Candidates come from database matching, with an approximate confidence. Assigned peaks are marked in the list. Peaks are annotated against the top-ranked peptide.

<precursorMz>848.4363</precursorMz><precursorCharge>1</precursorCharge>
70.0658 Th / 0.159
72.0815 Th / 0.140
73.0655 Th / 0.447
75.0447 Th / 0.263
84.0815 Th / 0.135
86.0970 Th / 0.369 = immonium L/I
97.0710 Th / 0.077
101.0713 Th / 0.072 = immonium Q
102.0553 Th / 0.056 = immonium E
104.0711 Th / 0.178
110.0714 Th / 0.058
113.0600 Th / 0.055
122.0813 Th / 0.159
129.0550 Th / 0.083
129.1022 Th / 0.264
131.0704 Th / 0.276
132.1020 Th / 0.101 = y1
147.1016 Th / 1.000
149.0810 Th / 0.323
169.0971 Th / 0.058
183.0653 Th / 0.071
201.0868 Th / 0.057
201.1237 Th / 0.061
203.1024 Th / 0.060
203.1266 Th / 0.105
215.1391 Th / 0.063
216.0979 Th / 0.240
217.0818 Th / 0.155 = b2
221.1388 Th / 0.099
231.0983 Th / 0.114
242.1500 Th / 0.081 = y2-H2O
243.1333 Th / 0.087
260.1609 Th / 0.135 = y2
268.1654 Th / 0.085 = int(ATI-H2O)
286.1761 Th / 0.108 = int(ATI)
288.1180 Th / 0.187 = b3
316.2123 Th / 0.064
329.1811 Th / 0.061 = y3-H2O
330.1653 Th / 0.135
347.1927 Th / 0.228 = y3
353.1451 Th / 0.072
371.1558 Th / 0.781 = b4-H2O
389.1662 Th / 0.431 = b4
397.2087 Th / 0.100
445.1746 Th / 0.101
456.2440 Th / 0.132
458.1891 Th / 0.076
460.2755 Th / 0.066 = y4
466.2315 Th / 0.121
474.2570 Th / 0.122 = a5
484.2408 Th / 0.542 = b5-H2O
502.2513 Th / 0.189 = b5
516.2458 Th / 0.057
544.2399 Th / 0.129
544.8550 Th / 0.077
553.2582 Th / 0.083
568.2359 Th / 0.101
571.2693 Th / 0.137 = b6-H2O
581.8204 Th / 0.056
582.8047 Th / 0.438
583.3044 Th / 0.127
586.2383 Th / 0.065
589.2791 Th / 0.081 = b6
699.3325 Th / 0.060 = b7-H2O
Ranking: {"SEATISQL": "85%", "ADTTLSQI": "15%"}
Modified residues: none
Molecular formula: C35H61N9O15
Matched intensity: 38%
Protein match: Early endosome antigen 1 (EEA1, Q15075)
Position in protein: 265-272
Observed mass: 847.429 Da
Residues whose order the peaks leave open: S1-E2

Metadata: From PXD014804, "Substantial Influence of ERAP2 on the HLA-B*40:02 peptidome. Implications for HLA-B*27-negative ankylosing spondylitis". Taxonomy: Homo sapiens. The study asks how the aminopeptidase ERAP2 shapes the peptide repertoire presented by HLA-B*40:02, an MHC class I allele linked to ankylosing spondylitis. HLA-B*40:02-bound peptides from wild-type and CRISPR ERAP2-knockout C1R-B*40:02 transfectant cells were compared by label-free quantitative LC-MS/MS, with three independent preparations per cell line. Experimental condition: strain: HMy2.C1R transfected with HLA-B*40:02; material: B lymphoblastoid cells; extract: HLA class I-bound peptides (W6/32 immunoaffinity, acid elution). The peptides under study were measured in the absence of a protease digestion step. How were the spectra acquired? On Q Exactive, using HCD.